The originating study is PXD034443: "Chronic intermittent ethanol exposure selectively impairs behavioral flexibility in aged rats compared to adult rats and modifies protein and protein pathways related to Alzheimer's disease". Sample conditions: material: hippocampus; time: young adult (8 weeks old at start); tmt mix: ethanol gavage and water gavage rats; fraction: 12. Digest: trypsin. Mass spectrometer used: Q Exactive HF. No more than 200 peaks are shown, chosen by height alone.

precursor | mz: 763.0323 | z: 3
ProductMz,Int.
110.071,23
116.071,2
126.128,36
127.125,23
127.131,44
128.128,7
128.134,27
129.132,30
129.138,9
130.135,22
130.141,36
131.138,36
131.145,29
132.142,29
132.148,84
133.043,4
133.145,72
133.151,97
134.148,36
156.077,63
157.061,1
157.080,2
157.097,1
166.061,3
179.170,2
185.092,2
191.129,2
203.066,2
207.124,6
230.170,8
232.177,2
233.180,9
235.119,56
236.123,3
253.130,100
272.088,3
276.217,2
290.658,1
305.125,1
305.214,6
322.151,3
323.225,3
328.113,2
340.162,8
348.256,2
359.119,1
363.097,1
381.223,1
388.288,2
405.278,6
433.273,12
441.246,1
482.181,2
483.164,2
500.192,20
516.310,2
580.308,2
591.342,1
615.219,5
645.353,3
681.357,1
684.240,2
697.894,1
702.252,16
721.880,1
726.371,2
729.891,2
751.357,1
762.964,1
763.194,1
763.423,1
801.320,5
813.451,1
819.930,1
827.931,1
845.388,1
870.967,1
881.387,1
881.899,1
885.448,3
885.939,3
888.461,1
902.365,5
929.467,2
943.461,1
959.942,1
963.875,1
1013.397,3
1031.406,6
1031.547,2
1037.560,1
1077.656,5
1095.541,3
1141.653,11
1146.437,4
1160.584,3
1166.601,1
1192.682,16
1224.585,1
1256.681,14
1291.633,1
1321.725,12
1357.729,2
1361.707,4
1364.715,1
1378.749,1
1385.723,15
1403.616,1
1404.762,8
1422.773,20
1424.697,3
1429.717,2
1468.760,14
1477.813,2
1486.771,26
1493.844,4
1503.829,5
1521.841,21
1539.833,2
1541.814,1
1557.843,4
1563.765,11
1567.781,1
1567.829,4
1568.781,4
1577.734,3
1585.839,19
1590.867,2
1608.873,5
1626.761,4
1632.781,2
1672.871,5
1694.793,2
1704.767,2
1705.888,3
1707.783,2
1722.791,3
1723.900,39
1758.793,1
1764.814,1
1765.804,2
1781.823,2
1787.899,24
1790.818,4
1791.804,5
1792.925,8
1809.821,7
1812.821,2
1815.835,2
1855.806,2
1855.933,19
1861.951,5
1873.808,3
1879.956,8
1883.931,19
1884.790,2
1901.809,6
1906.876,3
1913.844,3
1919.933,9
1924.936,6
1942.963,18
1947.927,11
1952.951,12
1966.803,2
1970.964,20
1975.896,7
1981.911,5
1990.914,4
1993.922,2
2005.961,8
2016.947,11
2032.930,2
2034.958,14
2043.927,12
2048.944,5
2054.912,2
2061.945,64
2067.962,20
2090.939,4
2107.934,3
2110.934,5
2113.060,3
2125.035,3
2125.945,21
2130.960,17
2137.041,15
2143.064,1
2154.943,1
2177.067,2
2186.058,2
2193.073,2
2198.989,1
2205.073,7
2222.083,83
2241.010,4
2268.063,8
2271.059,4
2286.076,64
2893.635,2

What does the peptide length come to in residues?
14 residues long.

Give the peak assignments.
immonium H at 110.07, tag reporter at 126.13, tag reporter at 127.13, tag reporter at 127.13, tag reporter at 128.13, tag reporter at 128.13, tag reporter at 129.13, tag reporter at 129.14, tag reporter at 130.14, tag reporter at 130.14, tag reporter at 131.14, tag reporter at 131.15, tag reporter at 132.14, tag reporter at 132.15, immonium C(cam) at 133.04, tag reporter at 133.15, tag reporter at 133.15, tag reporter at 134.15, y1 at 156.08, y1 M+1 at 157.08, y2-H2O at 235.12, y2-H2O M+1 at 236.12, y2 at 253.13, cleaved tag at 305.21, y3-H2O at 322.15, y3 at 340.16, SDC[Carbamidomethyl] internal at 363.10, a1 at 405.28, b1 at 433.27, y4-H2O at 482.18, y4 at 500.19, b2-CH4SO at 516.31, b2 at 580.31, y5 at 615.22, b3-CH4SO at 645.35, a3 at 681.36, y6-H2O at 684.24, y6 at 702.25, y7 at 801.32, b9-H2O^2 at 827.93, y12-H2O^2 at 845.39, b10-H2O^2 at 885.45, b10-NH3^2 at 885.94, y8 at 902.37, y9-H2O at 1013.40, y9 at 1031.41, b4-CH4SO at 1077.66, b4 at 1141.65, y10 at 1146.44, b5-CH4SO at 1192.68, b5 at 1256.68, b6-CH4SO at 1321.73, a6 at 1357.73, b6 at 1385.72, b7-CH4SO at 1422.77, b7-H2O at 1468.76, b7 at 1486.77, b8-CH4SO at 1521.84, a8 at 1557.84, b8-H2O at 1567.83, b8 at 1585.84, b9-CH4SO at 1608.87, b9 at 1672.87, y12 at 1707.78, b10-CH4SO at 1723.90, b10 at 1787.90, y13-CH4SO at 1790.82, b11-CH4SO at 1883.93, a11 at 1919.93, b11 at 1947.93, b12-CH4SO at 1970.96, b12-H2O at 2016.95, b12 at 2034.96

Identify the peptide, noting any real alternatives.
- [TMTpro]-QM[Oxidation]EK[TMTpro]DETVSDC[Carbamidomethyl]SPH, almost certain

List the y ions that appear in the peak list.
y1, y2, y3, y4, y5, y6, y7, y8, y9, y10 and y12.

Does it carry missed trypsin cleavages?
The peptide has 1, after K4.

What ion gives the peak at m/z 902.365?
The ion observed at m/z 902.365 is y8. It represents the last 8 residues (TVSDCSPH), charge 1+.

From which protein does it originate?
F-actin-capping protein subunit beta (Capzb, Q5XI32), residues 196 to 209.